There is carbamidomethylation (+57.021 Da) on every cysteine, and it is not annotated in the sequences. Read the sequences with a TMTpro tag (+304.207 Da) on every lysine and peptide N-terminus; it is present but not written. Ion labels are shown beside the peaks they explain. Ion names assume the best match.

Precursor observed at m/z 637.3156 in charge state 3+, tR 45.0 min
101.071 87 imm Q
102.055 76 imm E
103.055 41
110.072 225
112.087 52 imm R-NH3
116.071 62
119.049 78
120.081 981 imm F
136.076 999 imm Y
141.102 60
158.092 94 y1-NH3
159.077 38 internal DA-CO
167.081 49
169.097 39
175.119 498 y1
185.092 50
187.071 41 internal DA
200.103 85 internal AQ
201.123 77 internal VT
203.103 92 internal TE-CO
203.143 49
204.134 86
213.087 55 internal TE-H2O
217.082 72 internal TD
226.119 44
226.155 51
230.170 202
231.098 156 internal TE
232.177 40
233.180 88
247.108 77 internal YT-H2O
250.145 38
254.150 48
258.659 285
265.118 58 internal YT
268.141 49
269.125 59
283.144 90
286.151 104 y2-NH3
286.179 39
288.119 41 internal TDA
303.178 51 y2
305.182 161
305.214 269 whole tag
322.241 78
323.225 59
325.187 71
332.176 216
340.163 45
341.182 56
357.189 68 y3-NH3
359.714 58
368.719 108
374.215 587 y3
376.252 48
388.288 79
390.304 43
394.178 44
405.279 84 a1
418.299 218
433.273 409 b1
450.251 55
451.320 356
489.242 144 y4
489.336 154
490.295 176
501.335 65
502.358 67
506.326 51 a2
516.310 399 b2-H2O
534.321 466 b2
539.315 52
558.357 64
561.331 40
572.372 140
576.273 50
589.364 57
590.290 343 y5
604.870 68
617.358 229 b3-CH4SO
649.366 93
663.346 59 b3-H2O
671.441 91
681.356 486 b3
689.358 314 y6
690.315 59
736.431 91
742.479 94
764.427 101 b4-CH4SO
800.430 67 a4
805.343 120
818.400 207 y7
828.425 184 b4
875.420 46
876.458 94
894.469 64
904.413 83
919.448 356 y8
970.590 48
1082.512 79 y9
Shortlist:
- QTM(ox)FYTEVTDAQR: firm, 99%
Chemical formula: C76[13C]7H129N19[15N]2O28S; Monoisotopic mass: 1908.9212 Da; Bonds covered: 12 of 12; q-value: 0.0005; Taxon: Homo sapiens; Measured neutral mass: 1908.925 Da

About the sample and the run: Derived from Homo sapiens. Sample details: strain: PC3; fraction: 8. Proteolytic enzyme: trypsin. The instrument in this experiment was Q Exactive; ions were fragmented by HCD.